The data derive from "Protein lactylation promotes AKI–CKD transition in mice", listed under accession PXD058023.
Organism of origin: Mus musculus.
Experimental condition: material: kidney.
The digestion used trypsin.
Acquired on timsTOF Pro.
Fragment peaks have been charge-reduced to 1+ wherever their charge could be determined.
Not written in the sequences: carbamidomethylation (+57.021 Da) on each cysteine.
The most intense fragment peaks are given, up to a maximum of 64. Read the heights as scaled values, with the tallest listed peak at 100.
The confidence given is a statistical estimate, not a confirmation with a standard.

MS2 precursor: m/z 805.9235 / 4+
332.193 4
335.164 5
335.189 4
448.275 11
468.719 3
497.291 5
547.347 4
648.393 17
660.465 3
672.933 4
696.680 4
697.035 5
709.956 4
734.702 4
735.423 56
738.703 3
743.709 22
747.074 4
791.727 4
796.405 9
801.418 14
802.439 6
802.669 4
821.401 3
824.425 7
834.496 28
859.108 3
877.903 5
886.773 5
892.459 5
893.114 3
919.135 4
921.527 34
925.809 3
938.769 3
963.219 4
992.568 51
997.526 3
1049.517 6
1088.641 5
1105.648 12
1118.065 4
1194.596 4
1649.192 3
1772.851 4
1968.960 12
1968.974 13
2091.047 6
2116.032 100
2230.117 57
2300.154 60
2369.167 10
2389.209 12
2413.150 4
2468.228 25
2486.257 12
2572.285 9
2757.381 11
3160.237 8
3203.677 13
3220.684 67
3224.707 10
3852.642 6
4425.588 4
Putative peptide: ASHHPADFTPAVHASLDK[+86.0368]FLASVSTVLTSK
Confidence in the match: unlikely, 20%
Could also be: ASHHPADFTPAVHASLDK[+86.0368]FIASVSTVLTSK, unlikely, 20%; something else, possible, 60%
Neutral mass: 3219.665 Da
Ion assignments, taking the likeliest candidate:
2116.032  b(19)
3220.684  precursor
2300.154  b(21)
735.423  y(7)
992.568  y(10)
921.527  y(9)
834.496  y(8)
2468.228  b(23)-H2O
743.709  b(20)+++
648.393  y(6)
801.418  precursor-H2O++++
1968.960  b(18)
1105.648  y(11)
2486.257  b(23)
448.275  y(4)
2369.167  b(22)-H2O
796.405  b(22)+++
1049.517  b(19)-H2O++
335.189  y(3)
547.347  y(5)